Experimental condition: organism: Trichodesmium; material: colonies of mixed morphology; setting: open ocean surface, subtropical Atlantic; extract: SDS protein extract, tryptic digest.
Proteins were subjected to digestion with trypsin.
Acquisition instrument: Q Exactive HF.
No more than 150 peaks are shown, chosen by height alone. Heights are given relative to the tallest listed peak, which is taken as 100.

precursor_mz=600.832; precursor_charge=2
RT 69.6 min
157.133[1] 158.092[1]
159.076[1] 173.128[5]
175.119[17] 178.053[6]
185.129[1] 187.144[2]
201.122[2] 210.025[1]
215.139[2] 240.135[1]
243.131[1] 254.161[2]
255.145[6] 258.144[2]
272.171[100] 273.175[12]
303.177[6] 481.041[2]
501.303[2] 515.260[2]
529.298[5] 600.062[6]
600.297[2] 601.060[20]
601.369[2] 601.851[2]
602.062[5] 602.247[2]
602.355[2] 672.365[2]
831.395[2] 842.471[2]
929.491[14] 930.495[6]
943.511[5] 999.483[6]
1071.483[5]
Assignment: KETGITALDPR [99%]
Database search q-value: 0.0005
Neutral mass: 1199.649 Da
Interpreted peaks:
175.119 → y1 +R
272.171 → y2 +P
672.365 → y6
842.471 → y8 +GI
943.511 → y9 +T
258.144 → b2 +KE
529.298 → b5 +TGI
929.491 → b9
158.092 → y1-NH3
254.161 → y2-H2O
255.145 → y2-NH3
240.135 → b2-H2O
501.303 → a5
157.133 → AL-CO internal
159.076 → TG internal
185.129 → AL internal
187.144 → IT-CO internal
215.139 → IT internal
273.175 → y2 iso1
930.495 → b9 iso1